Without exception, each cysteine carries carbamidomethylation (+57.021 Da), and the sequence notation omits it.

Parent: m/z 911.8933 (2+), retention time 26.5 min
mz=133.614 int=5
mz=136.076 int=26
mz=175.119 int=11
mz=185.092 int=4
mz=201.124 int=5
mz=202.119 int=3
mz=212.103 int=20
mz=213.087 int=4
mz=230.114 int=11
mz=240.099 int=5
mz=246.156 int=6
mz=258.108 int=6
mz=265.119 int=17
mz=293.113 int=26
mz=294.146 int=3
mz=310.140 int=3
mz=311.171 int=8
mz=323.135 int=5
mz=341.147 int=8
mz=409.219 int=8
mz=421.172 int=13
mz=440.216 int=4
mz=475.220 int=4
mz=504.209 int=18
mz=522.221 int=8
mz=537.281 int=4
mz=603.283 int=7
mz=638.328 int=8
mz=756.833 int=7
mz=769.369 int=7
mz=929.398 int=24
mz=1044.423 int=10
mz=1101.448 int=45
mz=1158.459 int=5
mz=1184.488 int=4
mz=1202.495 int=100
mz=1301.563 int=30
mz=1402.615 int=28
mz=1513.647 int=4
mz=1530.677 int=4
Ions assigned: 136.076 [imm Y] | 175.119 [y1+] | 201.124 [int(TV)] | 202.119 [int(QT-CO)] | 212.103 [int(QT-H2O)] | 230.114 [int(QT)] | 240.099 [int(EQ-H2O)] | 246.156 [y2+] | 258.108 [int(EQ)] | 265.119 [a2+] | 293.113 [b2+] | 409.219 [y3+] | 421.172 [b3+] | 504.209 [b4-H2O+] | 522.221 [b4+] | 537.281 [y4+] | 603.283 [b5-H2O+] | 638.328 [y5+] | 756.833 [y13-H2O++] | 769.369 [y6+] | 929.398 [y7+] | 1044.423 [y8+] | 1101.448 [y9+] | 1184.488 [y10-H2O+] | 1202.495 [y10+] | 1301.563 [y11+] | 1402.615 [y12+] | 1513.647 [y13-NH3+] | 1530.677 [y13+]
Matches:
#1 YEQTVTGDCMTQYAR (firm, 99%)
Formula: C75H115N21O28S2 | Calculated monoisotopic mass: 1821.7662 Da | Error: +3.2 ppm | Share of listed intensity explained: 90% | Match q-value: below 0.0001

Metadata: enzyme=trypsin. Measurements were performed with Q Exactive HF as the instrument.